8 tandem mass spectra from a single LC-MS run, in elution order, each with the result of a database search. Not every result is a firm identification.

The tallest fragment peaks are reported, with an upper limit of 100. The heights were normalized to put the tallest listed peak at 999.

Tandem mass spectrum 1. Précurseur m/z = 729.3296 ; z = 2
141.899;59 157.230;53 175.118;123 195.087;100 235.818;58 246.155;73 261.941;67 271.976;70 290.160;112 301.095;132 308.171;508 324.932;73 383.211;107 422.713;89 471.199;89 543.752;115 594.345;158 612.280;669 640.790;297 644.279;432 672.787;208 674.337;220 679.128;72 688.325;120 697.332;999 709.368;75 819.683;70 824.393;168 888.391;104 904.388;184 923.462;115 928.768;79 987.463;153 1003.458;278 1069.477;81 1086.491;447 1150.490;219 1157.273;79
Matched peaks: 175.118 y1; 246.155 y2; 383.211 y3; 674.337 y5; 904.388 y7; 1003.458 y8; 1150.490 y9; 644.279 y10 2+; 672.787 y11 2+; 308.171 b3; 1086.491 y9-CH4SO; 612.280 y10-CH4SO 2+; 640.790 y11-CH4SO 2+; 290.160 b3-H2O; 697.332 precursor-CH4SO 2+
Proposed peptides:
#1 LGHM(+15.99)VDDKM(+31.99)HAR (prob. 0.85)
#2 other (prob. 0.15)
Formula: C58H96N20O20S2; Order not shown by the fragments: K8-M9

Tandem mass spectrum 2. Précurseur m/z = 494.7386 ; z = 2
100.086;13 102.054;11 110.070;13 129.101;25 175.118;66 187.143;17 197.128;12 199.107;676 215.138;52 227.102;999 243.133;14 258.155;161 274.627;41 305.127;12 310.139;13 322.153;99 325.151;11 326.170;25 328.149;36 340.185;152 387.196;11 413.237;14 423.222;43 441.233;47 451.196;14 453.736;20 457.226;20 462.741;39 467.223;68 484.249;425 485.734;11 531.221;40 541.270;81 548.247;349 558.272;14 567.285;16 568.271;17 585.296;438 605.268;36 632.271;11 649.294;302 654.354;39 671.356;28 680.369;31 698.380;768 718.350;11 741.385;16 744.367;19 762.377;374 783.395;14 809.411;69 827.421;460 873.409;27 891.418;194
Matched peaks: 175.118 y1; 322.153 y2; 451.196 y3; 548.247 y4; 274.627 y4 2+; 649.294 y5; 325.151 y5 2+; 762.377 y6; 891.418 y7; 227.102 b2; 340.185 b3; 441.233 b4; 258.155 y2-CH4SO; 305.127 y2-NH3; 387.196 y3-CH4SO; 484.249 y4-CH4SO; 531.221 y4-NH3; 585.296 y5-CH4SO; 632.271 y5-NH3; 698.380 y6-CH4SO; 744.367 y6-H2O; 827.421 y7-CH4SO; 873.409 y7-H2O; 423.222 b4-H2O; 199.107 a2; 413.237 a4; 462.741 precursor-CH4SO 2+; 485.734 precursor-H2O 2+; 187.143 int(IT-CO); 197.128 int(IT-H2O); 215.138 int(IT); 243.133 int(EI); 310.139 int(TPE-H2O); 328.149 int(TPE); 102.054 immonium E
Proposed peptides:
#1 PEITPEM(+15.99)R (prob. 0.99)
Formula: C41H69N11O15S; Order not shown by the fragments: none

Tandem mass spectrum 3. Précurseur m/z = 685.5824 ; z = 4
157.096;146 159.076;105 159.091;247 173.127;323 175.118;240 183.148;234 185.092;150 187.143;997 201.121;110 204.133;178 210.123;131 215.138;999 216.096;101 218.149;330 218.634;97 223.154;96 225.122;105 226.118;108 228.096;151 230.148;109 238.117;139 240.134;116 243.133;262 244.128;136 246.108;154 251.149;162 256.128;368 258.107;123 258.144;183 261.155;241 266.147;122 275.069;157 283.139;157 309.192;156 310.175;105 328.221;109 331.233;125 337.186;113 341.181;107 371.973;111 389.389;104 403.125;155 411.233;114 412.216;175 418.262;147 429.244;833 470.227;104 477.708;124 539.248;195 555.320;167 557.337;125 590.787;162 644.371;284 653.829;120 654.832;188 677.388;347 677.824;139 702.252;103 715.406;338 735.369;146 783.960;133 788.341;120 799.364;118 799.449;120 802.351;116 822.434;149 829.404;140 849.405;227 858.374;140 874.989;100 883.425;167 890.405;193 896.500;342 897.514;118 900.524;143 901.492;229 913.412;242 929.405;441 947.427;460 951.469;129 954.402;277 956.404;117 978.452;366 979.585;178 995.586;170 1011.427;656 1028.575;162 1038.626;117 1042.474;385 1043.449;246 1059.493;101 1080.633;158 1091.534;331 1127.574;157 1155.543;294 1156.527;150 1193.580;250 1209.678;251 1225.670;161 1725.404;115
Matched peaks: 261.155 y2; 429.244 y4; 557.337 y5; 644.371 y6; 715.406 y7; 901.492 y8; 1193.580 y10; 256.128 b3; 470.227 b5; 244.128 y2-NH3; 411.233 y4-H2O; 412.216 y4-NH3; 238.117 b3-H2O; 337.186 b4-H2O; 341.181 b7-H2O 2+; 159.091 immonium W
Proposed peptides:
#1 (+26.02)-AGTVDTKAEQEDKFYEWASKPANK (prob. 0.40)
#2 other (prob. 0.60)

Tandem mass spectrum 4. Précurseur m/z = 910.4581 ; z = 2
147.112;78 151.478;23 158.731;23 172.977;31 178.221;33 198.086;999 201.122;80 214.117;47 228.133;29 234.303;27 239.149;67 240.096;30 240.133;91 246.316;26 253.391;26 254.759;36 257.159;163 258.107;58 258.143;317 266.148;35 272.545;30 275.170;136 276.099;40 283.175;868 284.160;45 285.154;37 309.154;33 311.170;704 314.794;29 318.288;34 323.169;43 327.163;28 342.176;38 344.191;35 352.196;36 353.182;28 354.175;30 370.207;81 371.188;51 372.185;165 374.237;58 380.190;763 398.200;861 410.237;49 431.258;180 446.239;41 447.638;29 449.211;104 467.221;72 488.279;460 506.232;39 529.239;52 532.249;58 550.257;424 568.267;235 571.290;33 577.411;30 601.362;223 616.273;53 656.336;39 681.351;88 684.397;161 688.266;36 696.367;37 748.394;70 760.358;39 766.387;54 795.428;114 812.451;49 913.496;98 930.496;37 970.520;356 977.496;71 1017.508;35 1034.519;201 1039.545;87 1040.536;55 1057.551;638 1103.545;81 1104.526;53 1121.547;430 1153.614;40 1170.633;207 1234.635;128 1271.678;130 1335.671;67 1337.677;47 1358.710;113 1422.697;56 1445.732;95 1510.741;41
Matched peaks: 147.112 y1; 275.170 y2; 374.237 y3; 431.258 y4; 488.279 y5; 601.362 y6; 748.394 y7; 977.496 y9; 1034.519 y10; 1121.547 y11; 1234.635 y12; 1335.671 y13; 198.086 b3; 311.170 b4; 398.200 b5; 257.159 y2-H2O; 258.143 y2-NH3; 684.397 y7-CH4SO; 812.451 y8-CH4SO; 970.520 y10-CH4SO; 1057.551 y11-CH4SO; 1103.545 y11-H2O; 1104.526 y11-NH3; 1170.633 y12-CH4SO; 1271.678 y13-CH4SO; 1358.710 y14-CH4SO; 380.190 b5-H2O; 467.221 b6-H2O; 568.267 b7-H2O; 681.351 b8-H2O; 283.175 a4; 370.207 a5; 201.122 int(LS); 214.117 int(GGV); 228.133 int(VQ); 276.099 int(QM(+15.99)); 285.154 int(GVQ); 342.176 int(GGVQ)
Proposed peptides:
#1 (+26.02)-GGGLSSTISGTQM(+15.99)LGGVQK (prob. 0.90)
Order not shown by the fragments: G1-G3, T11-Q12

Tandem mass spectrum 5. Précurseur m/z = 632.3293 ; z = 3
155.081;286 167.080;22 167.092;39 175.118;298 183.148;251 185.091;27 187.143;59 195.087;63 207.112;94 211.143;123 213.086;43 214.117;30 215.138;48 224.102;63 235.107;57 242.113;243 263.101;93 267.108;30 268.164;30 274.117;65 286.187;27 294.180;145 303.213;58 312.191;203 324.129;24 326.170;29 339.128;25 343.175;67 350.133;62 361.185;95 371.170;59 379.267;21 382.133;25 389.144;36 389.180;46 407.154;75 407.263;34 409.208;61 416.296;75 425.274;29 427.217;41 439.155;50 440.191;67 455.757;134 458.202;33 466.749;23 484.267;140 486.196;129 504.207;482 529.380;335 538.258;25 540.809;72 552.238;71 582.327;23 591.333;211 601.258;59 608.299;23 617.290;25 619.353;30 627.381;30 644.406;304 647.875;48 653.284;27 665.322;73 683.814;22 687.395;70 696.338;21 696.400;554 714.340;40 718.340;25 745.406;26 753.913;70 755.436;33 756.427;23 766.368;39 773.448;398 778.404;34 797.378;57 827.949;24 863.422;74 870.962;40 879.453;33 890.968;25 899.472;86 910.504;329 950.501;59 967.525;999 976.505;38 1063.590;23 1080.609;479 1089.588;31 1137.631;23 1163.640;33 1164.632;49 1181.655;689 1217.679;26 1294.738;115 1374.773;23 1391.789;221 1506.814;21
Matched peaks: 175.118 y1; 303.213 y2; 416.296 y3; 529.380 y4; 644.406 y5; 773.448 y6; 910.504 y7; 455.757 y7 2+; 967.525 y8; 484.267 y8 2+; 1080.609 y9; 540.809 y9 2+; 1181.655 y10; 591.333 y10 2+; 1294.738 y11; 647.875 y11 2+; 1391.789 y12; 696.400 y12 2+; 1506.814 y13; 753.913 y13 2+; 870.962 y15 2+; 899.472 y16 2+; 155.081 b2; 242.113 b3; 389.180 b4; 504.207 b5; 601.258 b6; 714.340 b7; 683.814 b13 2+; 286.187 y2-NH3; 627.381 y5-NH3; 755.436 y6-H2O; 756.427 y6-NH3; 950.501 y8-NH3; 1063.590 y9-NH3; 1163.640 y10-H2O; 1164.632 y10-NH3; 582.327 y10-H2O 2+; 1374.773 y12-NH3; 687.395 y12-H2O 2+; 745.406 y13-NH3 2+; 890.968 y16-NH3 2+; 224.102 b3-H2O; 371.170 b4-H2O; 486.196 b5-H2O; 696.338 b7-H2O; 797.378 b8-H2O; 617.290 b12-H2O 2+; 214.117 a3; 361.185 a4; 167.092 int(GH-CO); 183.148 int(PI-CO); 185.091 int(DP-CO); 187.143 int(IT-CO); 195.087 int(GH); 207.112 int(SF-CO); 211.143 int(PI); 213.086 int(DP); 215.138 int(IT); 235.107 int(SF); 263.101 int(FD); 267.108 int(HE); 294.180 int(PIT-H2O); 312.191 int(PIT); 324.129 int(GHE); 326.170 int(DPI); 350.133 int(SFD); 382.133 int(HED); 407.154 int(GSFD); 425.274 int(PITL); 427.217 int(DPIT); 439.155 int(GHED); 619.353 int(PITLGH)
Proposed peptides:
#1 PGSFDPITLGHEDIIKR (prob. 0.90)
Formula: C85H135N23O26; Order not shown by the fragments: none

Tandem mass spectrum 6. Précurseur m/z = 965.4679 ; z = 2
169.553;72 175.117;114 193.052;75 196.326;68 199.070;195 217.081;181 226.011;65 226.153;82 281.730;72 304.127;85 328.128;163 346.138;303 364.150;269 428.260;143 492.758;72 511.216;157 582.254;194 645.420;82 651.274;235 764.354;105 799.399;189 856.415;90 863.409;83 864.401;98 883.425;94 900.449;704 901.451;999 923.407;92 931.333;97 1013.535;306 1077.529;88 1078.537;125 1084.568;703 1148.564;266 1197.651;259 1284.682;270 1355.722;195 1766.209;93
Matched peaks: 175.117 y1; 863.409 y7; 1077.529 y9; 1148.564 y10; 217.081 b2; 364.150 b3; 511.216 b4; 582.254 b5; 428.260 y4-CH4SO; 799.399 y7-CH4SO; 900.449 y8-CH4SO; 1013.535 y9-CH4SO; 1084.568 y10-CH4SO; 1197.651 y11-CH4SO; 1284.682 y12-CH4SO; 1355.722 y13-CH4SO; 199.070 b2-H2O; 346.138 b3-H2O; 651.274 b6-H2O; 764.354 b7-H2O
Proposed peptides:
#1 (+42.01)-SSFFASIALTNQEGM(+15.99)LR (prob. 0.90)
Formula: C84H132N22O28S; Order not shown by the fragments: S1-S2, S6-I7, L9-T10, N11-L16

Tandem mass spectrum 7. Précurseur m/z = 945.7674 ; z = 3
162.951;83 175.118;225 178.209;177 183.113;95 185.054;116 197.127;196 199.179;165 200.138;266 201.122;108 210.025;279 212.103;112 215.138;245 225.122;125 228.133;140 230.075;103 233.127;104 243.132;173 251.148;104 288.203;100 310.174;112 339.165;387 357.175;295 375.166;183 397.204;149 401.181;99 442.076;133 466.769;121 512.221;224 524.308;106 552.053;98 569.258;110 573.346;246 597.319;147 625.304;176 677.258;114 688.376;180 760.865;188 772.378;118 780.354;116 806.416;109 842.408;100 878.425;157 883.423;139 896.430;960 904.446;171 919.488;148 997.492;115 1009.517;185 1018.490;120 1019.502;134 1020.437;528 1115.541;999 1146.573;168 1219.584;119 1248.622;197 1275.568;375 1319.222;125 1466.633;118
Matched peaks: 175.118 y1; 288.203 y2; 573.346 y4; 688.376 y5; 904.446 y7; 1018.490 y8; 1115.541 y9; 1275.568 y10; 230.075 b2; 677.258 b5; 1020.437 b8; 401.181 int(DVW); 1019.502 y8 13C
Proposed peptides:
#1 NN(+0.98)FYHTLEVVDNIC(+57.02)PNTDDVWLR (prob. 0.60)
#2 N(+0.98)NFYHTLEVVDNIC(+57.02)PNTDDVWLR (prob. 0.40)
The fragments leave the site open.

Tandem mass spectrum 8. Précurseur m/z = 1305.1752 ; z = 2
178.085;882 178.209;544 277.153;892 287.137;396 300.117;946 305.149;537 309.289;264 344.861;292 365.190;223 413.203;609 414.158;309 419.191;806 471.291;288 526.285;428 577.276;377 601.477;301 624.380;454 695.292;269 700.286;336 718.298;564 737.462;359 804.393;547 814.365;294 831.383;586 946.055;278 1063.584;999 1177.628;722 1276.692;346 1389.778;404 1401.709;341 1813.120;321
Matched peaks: 624.380 y5; 737.462 y6; 1063.584 y9; 1177.628 y10; 1276.692 y11; 1389.778 y12; 305.149 b2; 419.191 b3; 718.298 b6; 831.383 b7; 287.137 b2-H2O; 700.286 b6-H2O; 814.365 b7-NH3; 178.085 a1; 277.153 a2; 300.117 int(PSD); 365.190 int(HLN); 413.203 int(PSDI); 414.158 int(NPSD); 526.285 int(PSDIL)
Proposed peptides:
#1 (+42.01)-YVNPSDILFELVNPNDLHLNLK (prob. 0.40)
#2 other (prob. 0.60)

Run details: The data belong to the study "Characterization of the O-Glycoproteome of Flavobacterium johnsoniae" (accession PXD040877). The analysed material came from Flavobacterium johnsoniae UW101. Experimental condition: strain: UW101; material: soluble fraction; extract: SDS-PAGE gel bands, trypsin digest. The protease used was trypsin. For these measurements the instrument was Orbitrap Fusion Lumos.